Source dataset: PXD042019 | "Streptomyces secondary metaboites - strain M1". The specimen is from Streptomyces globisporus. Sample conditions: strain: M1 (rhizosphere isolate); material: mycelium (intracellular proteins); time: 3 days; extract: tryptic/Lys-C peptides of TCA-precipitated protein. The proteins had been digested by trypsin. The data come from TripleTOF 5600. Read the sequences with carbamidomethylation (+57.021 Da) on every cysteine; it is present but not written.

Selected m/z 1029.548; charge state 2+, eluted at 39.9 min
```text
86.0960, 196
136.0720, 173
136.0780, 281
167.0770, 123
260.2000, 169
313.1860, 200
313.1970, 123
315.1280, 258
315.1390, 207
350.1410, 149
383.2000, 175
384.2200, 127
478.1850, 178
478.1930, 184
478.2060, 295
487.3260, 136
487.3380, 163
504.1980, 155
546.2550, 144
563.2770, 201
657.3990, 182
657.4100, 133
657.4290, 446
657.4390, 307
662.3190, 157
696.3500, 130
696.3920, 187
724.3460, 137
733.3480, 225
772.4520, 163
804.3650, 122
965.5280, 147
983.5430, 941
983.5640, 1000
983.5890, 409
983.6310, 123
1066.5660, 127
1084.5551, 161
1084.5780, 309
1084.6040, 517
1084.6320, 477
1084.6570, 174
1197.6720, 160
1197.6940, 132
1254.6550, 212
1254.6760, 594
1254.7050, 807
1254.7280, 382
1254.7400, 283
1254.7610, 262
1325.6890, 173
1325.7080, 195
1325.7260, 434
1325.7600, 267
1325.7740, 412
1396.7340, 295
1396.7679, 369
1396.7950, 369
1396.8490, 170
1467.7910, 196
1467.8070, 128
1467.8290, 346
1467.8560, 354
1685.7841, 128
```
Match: YGEQLAAAGLTPNDGLGGILK
Probability: 0.99
Other contenders: n/a
Molecular formula: C91H148N24O30
Theoretical neutral mass: 2057.0793 Da
Matched intensity: 37%
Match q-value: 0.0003
Residues whose order the peaks leave open: Y1-E3, P12-N13, G15-L16, L20-K21
Identified fragments: 86.10 -> immonium L/I; 136.08 -> immonium Y; 260.20 -> y2; 313.19 -> int QLA; 315.13 -> int GEQ; 350.14 -> b3; 478.19 -> b4; 487.33 -> y5; 657.43 -> y7; 662.32 -> b6; 733.35 -> b7; 772.45 -> y8; 965.53 -> y10-H2O; 983.54 -> y10; 1084.60 -> y11; 1197.69 -> y12; 1254.71 -> y13; 1325.73 -> y14; 1396.77 -> y15; 1467.81 -> y16; 1685.78 -> b18